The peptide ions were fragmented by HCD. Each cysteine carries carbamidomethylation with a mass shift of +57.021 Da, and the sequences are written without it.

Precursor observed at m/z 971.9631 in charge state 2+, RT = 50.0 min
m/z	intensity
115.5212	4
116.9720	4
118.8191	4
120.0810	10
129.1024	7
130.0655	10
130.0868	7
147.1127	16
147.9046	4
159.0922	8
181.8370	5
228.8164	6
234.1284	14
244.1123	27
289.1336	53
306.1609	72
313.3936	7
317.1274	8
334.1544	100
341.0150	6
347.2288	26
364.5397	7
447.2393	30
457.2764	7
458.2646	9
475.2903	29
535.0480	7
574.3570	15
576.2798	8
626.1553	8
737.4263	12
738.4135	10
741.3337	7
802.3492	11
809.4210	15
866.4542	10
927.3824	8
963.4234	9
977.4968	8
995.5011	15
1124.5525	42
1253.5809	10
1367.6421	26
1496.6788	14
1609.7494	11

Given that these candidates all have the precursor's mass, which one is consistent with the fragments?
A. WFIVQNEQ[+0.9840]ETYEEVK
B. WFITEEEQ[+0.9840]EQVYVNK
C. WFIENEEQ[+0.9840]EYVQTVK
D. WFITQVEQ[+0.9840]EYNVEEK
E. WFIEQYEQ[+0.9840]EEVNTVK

Candidate C. Matched fragment ions of the b and y series: 5 for A, 5 for B, 15 for C, 5 for D and 8 for E.

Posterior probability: 90%
Assignments: y1 (147.1127) | y3 (347.2288) | y4 (475.2903) | y5 (574.3570) | y6 (737.4263) | y7 (866.4542) | y8 (995.5011) | y9 (1124.5525) | y10 (1253.5809) | y11 (1367.6421) | y12 (1496.6788) | y13 (1609.7494) | b2 (334.1544) | b3 (447.2393) | b4 (576.2798) | y1-H2O (129.1024) | y1-NH3 (130.0868) | y4-H2O (457.2764) | y4-NH3 (458.2646) | y8-H2O (977.4968) | b6-NH3 (802.3492) | a2 (306.1609) | Imm-F (120.0810) | Imm-W (159.0922)